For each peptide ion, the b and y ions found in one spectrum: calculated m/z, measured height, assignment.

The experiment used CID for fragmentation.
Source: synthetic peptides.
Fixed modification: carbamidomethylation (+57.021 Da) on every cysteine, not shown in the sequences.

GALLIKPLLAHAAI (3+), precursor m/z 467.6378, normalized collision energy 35
132.102	1	y1
203.139	1	y2
206.121	1	y4(2+)
242.150	17	b3
274.176	1	y3
298.710	4	b6(2+)
347.237	1	b7(2+)
354.724	3	y7(2+)
355.234	18	b4
403.250	10	y8(2+)
403.779	5	b8(2+)
411.235	1	y4
460.321	1	b9(2+)
467.298	1	y9(2+)
468.318	1	b5
482.272	5	y5
495.839	1	b10(2+)
523.840	100	y10(2+)
564.369	1	b11(2+)
580.382	55	y11(2+)
595.356	4	y6
596.413	3	b6
599.887	2	b12(2+)
635.406	54	b13(2+)
636.924	31	y12(2+)
672.442	1	y13(2+)
693.466	1	b7
708.440	1	y7
805.493	6	y8
806.550	4	b8
919.634	1	b9
933.588	1	y9
990.671	1	b10
1046.672	1	y10

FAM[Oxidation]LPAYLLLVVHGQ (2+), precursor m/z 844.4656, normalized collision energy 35
341.157	6	y3
366.148	16	b3
383.235	1	y7(2+)
440.225	6	y4
479.232	13	b4
521.308	1	y9(2+)
539.294	19	y5
576.285	2	b5
605.353	3	y11(2+)
647.322	3	b6
652.378	14	y6
661.895	2	y12(2+)
735.413	6	y13(2+)
742.920	6	b13(2+)
765.462	12	y7
770.931	2	y14(2+)
771.431	3	b14(2+)
810.385	7	b7
878.546	12	y8
923.470	8	b8
1036.554	11	b9
1041.609	8	y9
1112.646	5	y10
1149.638	15	b10
1209.699	100	y11
1248.706	7	b11
1322.783	9	y12
1347.775	5	b12
1469.818	1	y13
1484.833	1	b13
1540.856	1	y14
1541.855	1	b14

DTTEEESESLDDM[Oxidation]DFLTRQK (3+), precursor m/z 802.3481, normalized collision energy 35
266.664	1	y4(2+)
275.171	1	y2
318.130	1	b3
323.206	1	y5(2+)
396.740	1	y6(2+)
431.272	1	y3
447.172	4	b4
454.253	1	y7(2+)
527.771	1	y8(2+)
532.320	1	y4
576.215	5	b5
585.285	3	y9(2+)
642.798	10	y10(2+)
645.404	1	y5
699.340	9	y11(2+)
705.257	8	b6
742.856	16	y12(2+)
792.289	7	b7
792.473	7	y6
807.377	1	y13(2+)
850.893	52	y14(2+)
907.500	3	y7
915.415	60	y15(2+)
921.332	2	b8
979.936	100	y16(2+)
1008.364	2	b9
1044.457	62	y17(2+)
1054.535	1	y8
1065.936	1	b18(2+)
1094.981	90	y18(2+)
1121.448	1	b10
1129.966	1	b19(2+)
1145.505	1	y19(2+)
1169.562	1	y9
1236.475	1	b11
1284.589	1	y10
1351.502	1	b12
1397.673	1	y11
1498.537	1	b13
1760.633	1	b15
1958.865	1	y16

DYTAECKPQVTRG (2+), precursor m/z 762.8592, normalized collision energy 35
232.140	1	y2
279.098	3	b2
329.188	1	y6(2+)
333.188	5	y3
380.145	4	b3
393.235	1	y7(2+)
432.257	4	y4
451.182	2	b4
473.250	5	y8(2+)
483.205	1	b8(2+)
537.772	3	y9(2+)
547.235	1	b9(2+)
560.315	3	y5
573.290	13	y10(2+)
580.225	5	b5
596.769	1	b10(2+)
623.814	26	y11(2+)
647.293	1	b11(2+)
657.368	100	y6
705.346	52	y12(2+)
725.343	5	b12(2+)
740.256	7	b6
785.463	19	y7
868.351	2	b7
945.493	37	y8
965.403	1	b8
1074.536	17	y9
1093.462	1	b9
1145.573	10	y10
1192.530	3	b10
1246.621	3	y11
1293.578	1	b11

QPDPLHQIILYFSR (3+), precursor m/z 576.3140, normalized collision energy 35
175.119	1	y1
205.113	1	y3(2+)
262.151	7	y2
286.645	8	y4(2+)
341.146	1	b3
343.187	14	y5(2+)
399.729	44	y6(2+)
408.704	1	b7(2+)
409.219	46	y3
438.198	1	b4
456.271	77	y7(2+)
465.246	3	b8(2+)
520.300	7	y8(2+)
521.788	4	b9(2+)
551.282	1	b5
572.283	52	y4
588.830	6	y9(2+)
645.372	1	y10(2+)
659.861	1	b11(2+)
685.367	100	y5
688.341	1	b6
693.898	25	y11(2+)
733.396	1	b12(2+)
751.412	5	y12(2+)
798.451	48	y6
816.400	1	b7
911.535	12	y7
929.484	1	b8
1039.594	3	y8
1042.568	1	b9
1155.652	1	b10
1176.652	1	y9

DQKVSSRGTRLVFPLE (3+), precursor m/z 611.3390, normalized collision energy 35
236.132	1	b4(2+)
244.093	2	b2
261.145	1	y2
323.164	1	b6(2+)
358.197	6	y3
372.188	1	b3
401.214	1	b7(2+)
429.725	1	b8(2+)
437.263	1	y7(2+)
471.256	3	b4
480.249	8	b9(2+)
505.266	3	y4
516.298	1	y9(2+)
558.288	2	b5
558.299	2	b10(2+)
594.348	3	y10(2+)
604.334	1	y5
637.864	2	y11(2+)
645.320	1	b6
664.376	8	b12(2+)
681.380	13	y12(2+)
717.418	1	y6
730.915	24	y13(2+)
737.910	77	b13(2+)
786.436	7	b14(2+)
794.962	36	y14(2+)
801.421	2	b7
842.978	100	b15(2+)
858.443	1	b8
873.519	1	y7
959.490	1	b9
974.567	1	y8
1031.588	1	y9
1228.676	1	b11

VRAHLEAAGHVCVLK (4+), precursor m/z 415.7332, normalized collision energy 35
147.113	14	y1
155.429	4	b4(3+)
164.111	1	b3(2+)
180.136	1	y3(2+)
232.640	16	b4(2+)
236.138	1	b6(3+)
252.479	2	y6(3+)
256.177	5	b2
260.152	13	y4(2+)
260.197	13	y2
271.486	2	y7(3+)
289.182	29	b5(2+)
295.165	6	y8(3+)
302.503	4	b9(3+)
309.686	18	y5(2+)
327.214	5	b3
348.190	42	b10(3+)
353.703	49	b6(2+)
359.265	19	y3
361.859	6	y10(3+)
378.215	11	y6(2+)
381.212	28	b11(3+)
389.222	16	b7(2+)
399.553	76	y11(3+)
406.726	87	y7(2+)
424.741	6	b8(2+)
434.556	92	b12(3+)
442.245	19	y8(2+)
445.240	4	y12(3+)
453.251	23	b9(2+)
464.273	100	b4
467.579	62	b13(3+)
468.919	6	y13(3+)
477.763	87	y9(2+)
505.273	12	b14(3+)
519.296	66	y4
521.781	85	b10(2+)
542.284	72	y10(2+)
571.315	13	b11(2+)
577.357	6	b5
598.826	13	y11(2+)
618.364	40	y5
651.330	23	b12(2+)
667.356	2	y12(2+)
700.864	50	b13(2+)
702.874	3	y13(2+)
706.399	4	b6
755.423	2	y6
812.445	4	y7
848.474	3	b8
883.482	2	y8
905.495	5	b9

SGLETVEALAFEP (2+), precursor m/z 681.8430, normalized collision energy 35
245.113	12	y2
258.145	3	b3
387.187	5	b4
392.182	13	y3
463.219	50	y4
488.235	10	b5
576.303	47	y5
587.304	21	b6
647.340	25	y6
716.346	17	b7
776.383	24	y7
787.383	21	b8
875.451	5	y8
900.467	100	b9
971.504	30	b10
976.499	6	y9
1105.541	4	y10
1118.573	71	b11
1247.615	80	b12

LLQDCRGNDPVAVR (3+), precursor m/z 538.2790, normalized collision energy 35
173.116	1	y3(2+)
175.119	1	y1
227.175	8	b2
271.176	5	y5(2+)
274.187	1	y2
328.690	1	y6(2+)
345.224	3	y3
355.234	2	b3
385.711	1	y7(2+)
393.700	1	b6(2+)
422.211	1	b7(2+)
444.293	2	y4
470.261	3	b4
479.232	2	b8(2+)
492.273	1	y9(2+)
541.346	2	y5
572.288	8	y10(2+)
585.272	1	b10(2+)
629.802	16	y11(2+)
630.292	12	b5
634.806	1	b11(2+)
656.373	2	y6
670.325	1	b12(2+)
693.831	100	y12(2+)
750.373	7	y13(2+)
770.416	1	y7
786.393	1	b6
827.437	1	y8
843.414	1	b7
957.457	1	b8
1072.484	2	b9

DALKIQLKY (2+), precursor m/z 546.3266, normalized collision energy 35
182.081	22	y1
187.071	12	b2
214.629	1	b4(2+)
276.163	1	y4(2+)
300.155	11	b3
310.176	23	y2
335.200	1	b6(2+)
391.742	1	b7(2+)
423.260	13	y3
428.250	8	b4
455.790	12	b8(2+)
488.813	52	y8(2+)
541.334	1	b5
551.319	9	y4
664.403	43	y5
669.393	27	b6
782.477	100	b7
792.498	33	y6
905.582	9	y7
910.572	43	b8
976.619	1	y8

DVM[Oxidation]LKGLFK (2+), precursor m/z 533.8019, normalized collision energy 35
215.103	10	b2
294.181	15	y2
302.162	1	b5(2+)
330.673	1	b6(2+)
353.237	1	y6(2+)
362.138	28	b3
387.215	1	b7(2+)
407.265	3	y3
426.754	100	y7(2+)
460.749	1	b8(2+)
464.287	43	y4
475.222	10	b4
476.288	83	y8(2+)
592.382	29	y5
603.317	2	b5
660.339	3	b6
705.466	42	y6
773.423	12	b7
852.501	28	y7
920.491	15	b8
951.570	1	y8

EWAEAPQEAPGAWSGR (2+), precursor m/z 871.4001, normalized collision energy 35
316.129	2	b2
319.172	4	y3
387.166	3	b3
401.204	1	y8(2+)
505.252	11	y4
516.209	3	b4
529.754	1	y10(2+)
576.289	1	y5
578.281	11	y11(2+)
587.246	16	b5
613.799	7	y12(2+)
633.310	2	y6
678.321	1	y13(2+)
684.299	1	b6
713.839	7	y14(2+)
730.363	80	y7
801.400	23	y8
806.879	1	y15(2+)
812.357	3	b7
930.443	8	y9
941.400	10	b8
1012.437	35	b9
1058.501	2	y10
1109.490	1	b10
1155.554	100	y11
1166.511	1	b11
1226.591	21	y12
1237.548	6	b12
1355.634	6	y13
1423.628	5	b13
1426.671	3	y14
1510.660	1	b14
1567.681	1	b15
1612.750	1	y15